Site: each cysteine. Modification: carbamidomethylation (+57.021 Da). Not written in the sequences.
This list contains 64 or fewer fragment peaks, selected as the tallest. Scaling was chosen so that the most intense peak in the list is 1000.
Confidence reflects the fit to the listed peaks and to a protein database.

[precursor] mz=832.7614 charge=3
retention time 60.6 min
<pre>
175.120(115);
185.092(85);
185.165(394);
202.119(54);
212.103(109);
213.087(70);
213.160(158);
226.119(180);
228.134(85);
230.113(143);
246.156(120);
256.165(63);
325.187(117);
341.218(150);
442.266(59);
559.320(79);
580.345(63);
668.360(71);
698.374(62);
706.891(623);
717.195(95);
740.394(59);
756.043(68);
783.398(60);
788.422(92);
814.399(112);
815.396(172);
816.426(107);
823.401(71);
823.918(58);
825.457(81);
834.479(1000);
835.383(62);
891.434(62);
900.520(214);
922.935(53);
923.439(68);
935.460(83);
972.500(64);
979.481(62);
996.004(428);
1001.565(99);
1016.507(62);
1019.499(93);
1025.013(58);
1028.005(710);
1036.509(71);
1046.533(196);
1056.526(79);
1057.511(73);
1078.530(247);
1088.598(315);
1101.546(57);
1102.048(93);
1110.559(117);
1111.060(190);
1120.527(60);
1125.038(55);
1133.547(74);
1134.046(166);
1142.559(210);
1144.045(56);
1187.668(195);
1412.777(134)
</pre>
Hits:
* LVQTPLTDRCYLTM[Oxidation]TQALEAR | near certain
Modified residues: oxidation on M14
Molecular formula: C106H178N30O35S2
Monoisotopic mass: 2495.2512 Da
Bonds covered: 11 of 20
Residues the ladder does not order: L1-V2, T7-L12, T15-Q16, A17-E19
Peak labels: {"175.120": "y1 +R", "246.156": "y2 +A", "559.320": "y5 +ALE", "788.422": "y7 +TQ", "935.460": "y8 +M[Oxidation]", "1036.509": "y9 +T", "922.935": "y15^2+", "979.481": "y16^2+ +L", "1028.005": "y17^2+ +P", "1078.530": "y18^2+ +T", "1142.559": "y19^2+ +Q", "213.160": "b2 +LV", "341.218": "b3 +Q", "442.266": "b4 +T", "996.004": "y17-CH4SO^2+", "1046.533": "y18-CH4SO^2+", "1110.559": "y19-CH4SO^2+", "1133.547": "y19-H2O^2+", "1134.046": "y19-NH3^2+", "185.165": "a2", "923.439": "y15^2+ isotope", "1111.060": "y19-CH4SO^2+ isotope"}

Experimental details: The study's record names Homo sapiens and Mus musculus. Recorded for this sample: strain: hiPSC-derived induced neurons; material: induced neurons; time: 3 weeks; extract: postsynaptic density fraction. Proteolysis: trypsin. The fragmentation method was HCD, and the measurements were made on Q Exactive.